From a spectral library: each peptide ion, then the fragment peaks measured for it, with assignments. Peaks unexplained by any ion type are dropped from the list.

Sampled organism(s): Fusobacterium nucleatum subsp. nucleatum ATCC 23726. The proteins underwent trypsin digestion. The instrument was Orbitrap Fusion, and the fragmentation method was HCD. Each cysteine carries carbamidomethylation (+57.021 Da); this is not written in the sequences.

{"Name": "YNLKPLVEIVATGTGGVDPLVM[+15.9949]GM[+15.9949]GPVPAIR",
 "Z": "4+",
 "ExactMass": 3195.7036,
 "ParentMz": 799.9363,
 "mz": [171.115, 175.121, 183.152, 205.066, 211.147, 214.122, 242.190, 254.154, 278.118, 288.208, 310.217, 326.178, 329.152, 342.206, 391.205, 425.249, 438.311, 439.269, 456.301, 479.283, 498.777, 519.304, 530.780, 535.825, 552.348, 580.312, 585.359, 651.415, 652.426, 671.405, 685.382, 709.449, 711.436, 729.438, 792.487, 828.511, 849.506, 856.487, 905.508, 913.510, 940.532, 954.534, 957.557, 996.548, 1060.551, 1070.640, 1095.617, 1159.613, 1169.708, 1240.748, 1305.753, 1369.754, 1484.791],
 "relInt": [34, 153, 98, 65, 154, 34, 73, 37, 249, 81, 112, 111, 68, 43, 152, 61, 44, 167, 1000, 225, 50, 64, 51, 249, 113, 41, 103, 85, 321, 40, 274, 582, 75, 61, 53, 139, 301, 86, 175, 420, 55, 42, 841, 439, 372, 578, 188, 126, 151, 77, 198, 156, 51],
 "annotation": ["int. VA", "y1", "int. PL-CO", "int. M[+15.9949]G", "int. PL", "int. GGV", "int. LK", "int. GPV", "b2", "y2", "int. PLV", "int. DPL", "int. GGVD", "int. LVE", "b3", "int. VDPL", "int. KPLV", "y4-NH3", "y4", "b8^2", "y10-CH4SO^2", "b4", "y10^2", "b9^2", "int. PLVEI", "y11^2", "b10^2", "int. PLVEIV", "y6", "b12^2", "y13^2", "y7", "b6-H2O", "b6", "y8-CH4SO", "b7", "y9-CH4SO", "y8", "b18-H2O^2", "y9", "b8-NH3", "b19-NH3^2", "b8", "y10-CH4SO", "y10", "b9", "y11-CH4SO", "y11", "b10", "b11", "y13-CH4SO", "y13", "y14"]}
Confidence: very strong, 99%

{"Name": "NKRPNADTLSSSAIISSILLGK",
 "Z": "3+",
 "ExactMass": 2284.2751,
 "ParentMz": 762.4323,
 "mz": [204.134, 288.157, 317.221, 398.706, 430.306, 440.226, 449.238, 496.308, 496.761, 505.777, 584.300, 592.804, 610.335, 627.320, 630.420, 662.835, 663.338, 671.846, 717.452, 728.384, 796.405, 830.535, 879.459, 897.450, 898.446, 943.615, 1010.545, 1014.648, 1097.562, 1275.745],
 "relInt": [406, 141, 304, 124, 320, 219, 199, 274, 278, 259, 184, 172, 232, 218, 261, 346, 367, 425, 1000, 197, 403, 962, 200, 253, 268, 471, 268, 236, 217, 243],
 "annotation": ["y2", "int. LSS", "y3", "b7^2", "y4", "b8-H2O^2", "b8^2", "b4", "b9-H2O^2", "b9^2", "b11-NH3^2", "b11^2", "b5", "b12-H2O^2", "y6", "b13-H2O^2", "b13-NH3^2", "b13^2", "y7", "b14^2", "b7", "y8", "b8-H2O", "b8", "b8 iso1", "y9", "b9", "y10", "b10", "y13"]}
Confidence: very strong, 99%

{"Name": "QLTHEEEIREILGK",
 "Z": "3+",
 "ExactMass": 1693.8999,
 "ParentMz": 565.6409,
 "mz": [147.112, 186.123, 187.108, 204.134, 214.155, 224.140, 239.114, 242.151, 267.110, 317.220, 326.169, 368.157, 414.771, 451.581, 463.235, 485.263, 543.817, 559.641, 559.972, 592.282, 608.335, 624.310, 624.802, 676.866, 718.375, 721.322, 727.384, 737.393, 737.890, 765.898, 766.401, 774.896, 828.539, 850.373, 957.573, 1069.573, 1086.615, 1215.660],
 "relInt": [274, 164, 214, 491, 346, 160, 203, 84, 75, 134, 87, 82, 349, 166, 124, 107, 73, 542, 1000, 99, 160, 223, 605, 359, 69, 108, 455, 114, 225, 144, 271, 332, 76, 165, 65, 99, 134, 194],
 "annotation": ["y1", "y2-H2O", "y2-NH3", "y2", "a2", "b2-H2O", "int. TH", "b2", "int. HE", "y3", "b3-NH3", "int. THE", "y7^2", "y11^3", "b4-NH3", "y12^3", "y9^2", "p-H2O^3", "p-NH3^3", "b5-NH3", "y10^2", "b10-H2O^2", "b10-NH3^2", "y11^2", "y12-H2O^2", "b6-NH3", "y12^2", "b12-H2O^2", "b12-NH3^2", "b13-H2O^2", "b13-NH3^2", "b13^2", "y7", "b7-NH3", "y8", "y9-NH3", "y9", "y10"]}
Confidence: very strong, 99%